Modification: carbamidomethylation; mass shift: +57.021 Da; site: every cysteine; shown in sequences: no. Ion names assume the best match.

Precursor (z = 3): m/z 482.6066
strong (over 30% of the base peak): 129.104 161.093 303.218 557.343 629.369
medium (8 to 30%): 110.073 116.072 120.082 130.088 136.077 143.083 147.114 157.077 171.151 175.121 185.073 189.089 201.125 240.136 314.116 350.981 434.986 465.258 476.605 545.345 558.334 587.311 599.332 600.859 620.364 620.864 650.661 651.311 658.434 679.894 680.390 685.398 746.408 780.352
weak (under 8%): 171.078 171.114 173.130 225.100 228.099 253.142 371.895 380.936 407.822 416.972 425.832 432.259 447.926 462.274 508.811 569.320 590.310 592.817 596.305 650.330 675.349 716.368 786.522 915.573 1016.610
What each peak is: 175.12 = y1 +R, 303.22 = y2 +K, 432.26 = y3 +E, 545.35 = y4 +I, 658.43 = y5 +L, 786.52 = y6 +K, 915.57 = y7 +E, 1016.61 = y8 +T, 508.81 = y8++, 557.34 = y9++ +P, 600.86 = y10++ +S, 629.37 = y11++ +G, 679.89 = y12++ +T, 189.09 = b2 +ST, 620.36 = y11-H2O++, 620.86 = y11-NH3++, 171.08 = b2-H2O, 228.10 = b3-H2O, 161.09 = a2, 476.61 = prec-H2O+++, 680.39 = y12++ isotope
Candidate sequences:
#1 STGSPTEKLIEKR | confident, 99%
Calculated mass: 1444.7886 Da; Intensity explained: 45%; Backbone bonds with an ion: 12 of 12; Protein: Carbohydrate sulfotransferase 9 (CHST9, Q7L1S5); Organism: Homo sapiens

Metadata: The sample was prepared from Homo sapiens. Digestion protease: trypsin. Fragmentation | HCD.